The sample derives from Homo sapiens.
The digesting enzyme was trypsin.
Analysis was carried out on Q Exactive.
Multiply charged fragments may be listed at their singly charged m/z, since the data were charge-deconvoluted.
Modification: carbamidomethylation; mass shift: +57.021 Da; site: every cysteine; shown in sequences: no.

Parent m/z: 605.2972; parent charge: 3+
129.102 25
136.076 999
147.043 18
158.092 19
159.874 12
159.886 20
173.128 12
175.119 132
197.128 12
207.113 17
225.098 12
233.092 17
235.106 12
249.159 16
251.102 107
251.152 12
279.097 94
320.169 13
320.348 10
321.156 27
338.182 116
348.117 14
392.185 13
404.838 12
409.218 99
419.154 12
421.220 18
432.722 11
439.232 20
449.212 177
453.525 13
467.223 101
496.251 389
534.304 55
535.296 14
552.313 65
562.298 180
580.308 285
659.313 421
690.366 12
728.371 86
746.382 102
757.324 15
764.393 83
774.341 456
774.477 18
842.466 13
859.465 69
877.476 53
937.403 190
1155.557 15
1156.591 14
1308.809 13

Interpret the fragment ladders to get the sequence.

Precursor m/z 605.2972 at 3+ works out to 1812.870 Da neutral mass.

y series read C-terminus first; origin at water plus a proton (19.018):
y1 175.119: +156.101 = R
y2 338.182: +163.063 = Y
y3 409.218: +71.036 = A
y4 496.251: +87.033 = S
y5 659.313: +163.062 = Y
y6 774.341: +115.028 = D
y7 937.403: +163.062 = Y
Remainder from the last y ion to MH+: 876.47 = an unassigned stretch

b ladder as read from the N-terminus, with a proton (1.007) as the base:
b? 467.223: +466.216 = an unassigned stretch
b? 580.308: +113.085 = L/I
b? 764.393: +184.085 = a gap that fits P + S (order open)
b? 877.476: +113.083 = L/I
b? 1155.557: +278.081 = a gap that fits D + Y, or M + M(+15.99) (order open)

That gives [466.216 Da]L[184.085 Da]LYDYSAYR; these steps do not settle the rest. L stands for leucine or isoleucine, which have the same mass.

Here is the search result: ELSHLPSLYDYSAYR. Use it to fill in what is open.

ELSH accounts for the 466.216 gap (calc. 466.218).
PS accounts for the 184.085 gap (calc. 184.085).
Peptide mass: 1812.868 Da (calculated).

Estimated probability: 99%
Ion assignments: 136.08 -> imm(Y), 774.34 -> y6, 659.31 -> y5, 496.25 -> y4, 580.31 -> b5, 937.40 -> y7, 562.30 -> b5-18, 449.21 -> b4-18, 175.12 -> y1, 338.18 -> y2, 251.10 -> int. YS, 746.38 -> b7-18, 467.22 -> b4, 409.22 -> y3, 279.10 -> int. YD, 764.39 -> b7, 859.47 -> b8-18, 552.31 -> a5, 877.48 -> b8, 321.16 -> y2-17, 439.23 -> a4, 158.09 -> y1-17, 233.09 -> int. YS-18, 207.11 -> int. AY-28, 1155.56 -> b10, 320.17 -> y2-18, 225.10 -> int. SH, 235.11 -> int. AY, 251.15 -> int. HL